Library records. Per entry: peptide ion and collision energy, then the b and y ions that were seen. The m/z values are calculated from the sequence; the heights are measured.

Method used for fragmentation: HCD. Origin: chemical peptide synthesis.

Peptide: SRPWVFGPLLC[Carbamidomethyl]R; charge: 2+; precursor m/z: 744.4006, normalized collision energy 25
175.1190	24 y(1)
244.1404	74 b(2)
335.1496	4 y(2)
527.2725	4 b(4)
577.3295	5 b(10)²⁺
622.8340	28 y(10)²⁺
626.3409	13 b(5)
657.3448	5 b(11)²⁺
658.3705	5 y(5)
700.8846	3 y(11)²⁺
715.3920	16 y(6)
773.4093	9 b(6)
830.4308	6 b(7)
862.4604	16 y(7)
961.5288	13 y(8)
1040.5676	8 b(9)
1153.6517	10 b(10)
1244.6609	100 y(10)
1313.6824	12 b(11)

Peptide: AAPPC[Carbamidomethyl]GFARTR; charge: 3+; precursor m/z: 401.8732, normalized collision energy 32
143.0815	7 b(2)
175.1190	9 y(1)
240.1343	2 b(3)
276.1666	2 y(2)
354.2010	4 y(6)²⁺
434.2163	16 y(7)²⁺
482.7427	100 y(8)²⁺
531.2691	21 y(9)²⁺
707.3947	2 y(6)
867.4254	2 y(7)

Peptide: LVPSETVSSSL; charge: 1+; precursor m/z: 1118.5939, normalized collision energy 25
526.2871	1 b(5)
593.3141	4 y(6)
627.3348	14 b(6)
722.3567	1 y(7)
726.4033	18 b(7)
813.4352	6 b(8)
900.4673	6 b(9)
906.4415	100 y(9)
987.4993	6 b(10)
1005.5099	1 y(10)

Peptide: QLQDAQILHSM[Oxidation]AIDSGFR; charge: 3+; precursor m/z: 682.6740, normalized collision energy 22
242.1499	23 b(2)
370.2085	5 b(3)
466.2408	14 y(4)
568.7613	23 y(10)²⁺
581.2678	14 y(5)
625.3033	32 y(11)²⁺
681.8453	50 y(12)²⁺
694.3519	14 y(6)
745.8746	55 y(13)²⁺
765.3890	5 y(7)
781.3932	41 y(14)²⁺
838.9067	100 y(15)²⁺
902.9360	73 y(16)²⁺
959.4780	9 y(17)²⁺

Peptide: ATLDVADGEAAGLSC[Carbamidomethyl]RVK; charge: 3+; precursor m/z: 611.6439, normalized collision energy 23
173.0921	19 b(2)
401.2031	10 b(4)
500.2715	7 b(5)
571.3086	1 b(6)
574.2980	9 y(11)²⁺
631.8115	19 y(12)²⁺
649.3450	2 y(5)
667.3301	76 y(13)²⁺
716.8643	40 y(14)²⁺
774.3777	100 y(15)²⁺
819.4506	1 y(7)
830.9198	92 y(16)²⁺
881.4436	4 y(17)²⁺

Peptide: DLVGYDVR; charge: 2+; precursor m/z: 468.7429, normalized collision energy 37
175.1190	15 y(1)
229.1183	30 b(2)
274.1874	100 y(2)
389.2143	4 y(3)
552.2776	4 y(4)
609.2991	48 y(5)
708.3675	31 y(6)

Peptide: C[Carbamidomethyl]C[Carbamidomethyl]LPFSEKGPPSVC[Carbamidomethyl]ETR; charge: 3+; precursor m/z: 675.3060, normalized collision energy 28
276.1666	5 y(2)
321.0686	35 b(2)
434.1526	23 b(3)
473.2266	8 y(8)²⁺
501.7373	2 y(9)²⁺
565.2399	2 y(4)
565.7848	6 y(10)²⁺
630.3061	3 y(11)²⁺
664.3083	2 y(5)
673.8221	8 y(12)²⁺
747.3563	6 y(13)²⁺
751.3403	2 y(6)
795.8827	100 y(14)²⁺
848.3931	12 y(7)
852.4247	26 y(15)²⁺
932.4400	4 y(16)²⁺
945.4459	12 y(8)
1002.4673	21 y(9)
1130.5623	3 y(10)

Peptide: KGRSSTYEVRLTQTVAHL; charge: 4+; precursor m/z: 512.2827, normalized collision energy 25
132.1019	44 y(1)
269.1608	27 y(2)
309.1719	12 b(6)²⁺
340.1979	17 y(3)
390.7036	10 b(7)²⁺
439.2664	7 y(4)
455.2249	27 b(8)²⁺
477.2648	10 y(12)³⁺
502.9390	10 b(13)³⁺
519.8063	10 y(9)²⁺
536.6215	37 b(14)³⁺
540.3140	22 y(5)
569.3406	51 y(10)²⁺
569.6443	15 b(15)³⁺
593.3234	27 b(16)³⁺
633.8619	44 y(11)²⁺
639.0096	32 b(17)³⁺
639.3517	41 b(11)²⁺
640.0095	100 y(17)³⁺
689.8755	7 b(12)²⁺
715.3936	22 y(12)²⁺
804.4286	15 b(14)²⁺
853.9628	15 b(15)²⁺
889.4814	12 b(16)²⁺

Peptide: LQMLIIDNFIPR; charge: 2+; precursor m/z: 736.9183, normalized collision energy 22
175.1190	4 y(1)
242.1499	92 b(2)
272.1717	95 y(2)
373.1904	51 b(3)
385.2558	16 y(3)
486.2745	54 b(4)
532.3242	6 y(4)
599.3585	45 b(5)
616.3470	9 y(10)²⁺
646.3671	15 y(5)
680.3763	7 y(11)²⁺
712.4426	14 b(6)
761.3940	47 y(6)
827.4695	5 b(7)
874.4781	100 y(7)
941.5125	2 b(8)
987.5622	70 y(8)
1088.5809	15 b(9)
1100.6462	35 y(9)
1201.6649	23 b(10)
1231.6868	70 y(10)